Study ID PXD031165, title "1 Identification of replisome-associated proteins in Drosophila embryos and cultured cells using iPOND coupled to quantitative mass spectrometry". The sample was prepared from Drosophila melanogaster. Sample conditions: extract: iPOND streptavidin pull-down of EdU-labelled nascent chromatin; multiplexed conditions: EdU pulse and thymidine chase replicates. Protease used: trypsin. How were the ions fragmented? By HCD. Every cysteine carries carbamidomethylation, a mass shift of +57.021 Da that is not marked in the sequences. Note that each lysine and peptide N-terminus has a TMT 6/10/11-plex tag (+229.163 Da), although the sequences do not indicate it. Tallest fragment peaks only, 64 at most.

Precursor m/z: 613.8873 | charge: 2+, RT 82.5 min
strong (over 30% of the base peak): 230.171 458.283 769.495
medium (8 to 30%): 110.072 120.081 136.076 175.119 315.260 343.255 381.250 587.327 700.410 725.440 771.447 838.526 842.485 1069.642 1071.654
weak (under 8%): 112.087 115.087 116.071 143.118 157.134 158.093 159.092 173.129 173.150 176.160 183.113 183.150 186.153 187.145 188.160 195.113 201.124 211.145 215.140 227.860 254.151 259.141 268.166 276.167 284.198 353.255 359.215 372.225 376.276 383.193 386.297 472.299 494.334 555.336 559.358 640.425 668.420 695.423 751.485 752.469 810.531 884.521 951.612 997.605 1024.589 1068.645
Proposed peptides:
* LDPLGILTR - 99%
PTMs: only the fixed ones
Calculated monoisotopic mass: 1225.7597 Da
Explained intensity: 64%
Bonds covered: 8 of 8
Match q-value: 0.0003
Source protein: 2-oxoglutarate dehydrogenase, mitochondrial (Ogdh1, Q8IQQ0)
Position in protein: 147-155
Neutral mass: 1225.760 Da
Order not shown by the fragments: none
Annotation:
| m/z | ion |
|---|---|
| 112.087 | imm. R-NH3 |
| 158.093 | y1-NH3 |
| 175.119 | y1 |
| 183.150 | internal-PL-CO |
| 187.145 | internal-LT-CO |
| 211.145 | internal-PL |
| 215.140 | internal-LT |
| 230.171 | cleaved tag |
| 259.141 | y2-NH3 |
| 268.166 | internal-PLG |
| 276.167 | y2 |
| 284.198 | internal-LGI |
| 315.260 | a1 |
| 343.255 | b1 |
| 372.225 | y3-NH3 |
| 381.250 | internal-PLGI |
| 383.193 | internal-DPLG |
| 458.283 | b2 |
| 494.334 | internal-PLGIL |
| 555.336 | b3 |
| 559.358 | y5 |
| 640.425 | a4 |
| 668.420 | b4 |
| 725.440 | b5 |
| 751.485 | y7-H2O |
| 752.469 | y7-NH3 |
| 769.495 | y7 |
| 810.531 | a6 |
| 838.526 | b6 |
| 884.521 | y8 |
| 951.612 | b7 |